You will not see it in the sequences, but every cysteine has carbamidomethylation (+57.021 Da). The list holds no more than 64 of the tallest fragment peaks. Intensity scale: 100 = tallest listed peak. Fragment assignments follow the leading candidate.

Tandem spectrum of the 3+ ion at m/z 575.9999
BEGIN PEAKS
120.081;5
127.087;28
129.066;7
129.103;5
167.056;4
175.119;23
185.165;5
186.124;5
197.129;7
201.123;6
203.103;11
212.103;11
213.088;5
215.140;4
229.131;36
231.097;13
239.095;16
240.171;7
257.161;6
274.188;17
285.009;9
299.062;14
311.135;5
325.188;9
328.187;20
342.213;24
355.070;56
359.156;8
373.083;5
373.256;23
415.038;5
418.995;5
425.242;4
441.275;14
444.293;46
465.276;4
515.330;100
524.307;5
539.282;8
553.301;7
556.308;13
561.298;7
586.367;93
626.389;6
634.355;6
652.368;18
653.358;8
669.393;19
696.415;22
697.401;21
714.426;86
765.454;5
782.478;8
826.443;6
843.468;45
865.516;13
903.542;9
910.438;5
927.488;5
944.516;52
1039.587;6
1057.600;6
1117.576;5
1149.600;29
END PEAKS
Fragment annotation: 175.12: y1, 197.13: int(LT-H2O), 203.10: int(TE-CO), 212.10: b2-NH3, 213.09: int(TE-H2O), 215.14: int(LT), 229.13: b2, 231.10: int(TE), 257.16: y2-NH3, 274.19: y2, 325.19: b3-NH3, 328.19: int(IVD), 342.21: b3, 359.16: int(TEQ), 373.26: y3, 444.29: y4, 515.33: y5, 539.28: b5-NH3, 556.31: b5, 586.37: y6, 634.36: y12-H2O 2+, 652.37: b6-NH3, 669.39: b6, 697.40: y7-NH3, 714.43: y7, 765.45: b7-NH3, 782.48: b7, 826.44: y8-NH3, 843.47: y8, 865.52: b8-H2O, 927.49: y9-NH3, 944.52: y9, 1039.59: y10-H2O, 1057.60: y10
Peptide matches:
1) GK(carb)IVDLLTEQAAAVVR [moderate, 70%]
2) (carb)-GKIVDLLTEQAAAVVR [very weak, 20%]
The peaks do not settle the modification site.
Protein's organism: Pseudomonas aeruginosa; Measured neutral mass: 1724.978 Da

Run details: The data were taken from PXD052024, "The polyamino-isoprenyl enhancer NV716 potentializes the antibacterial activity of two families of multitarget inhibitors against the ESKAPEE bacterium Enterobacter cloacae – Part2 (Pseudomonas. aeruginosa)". Biological source: Pseudomonas aeruginosa BWHPSA046. Recorded for this sample: strain: PAO1; material: total cell lysate; extract: streptavidin enrichment of desthiobiotin-clicked proteins. Cleavage enzyme: trypsin. Instrument for these spectra: Q Exactive Plus. Multiply charged fragments may be listed at their singly charged m/z, since the data were charge-deconvoluted.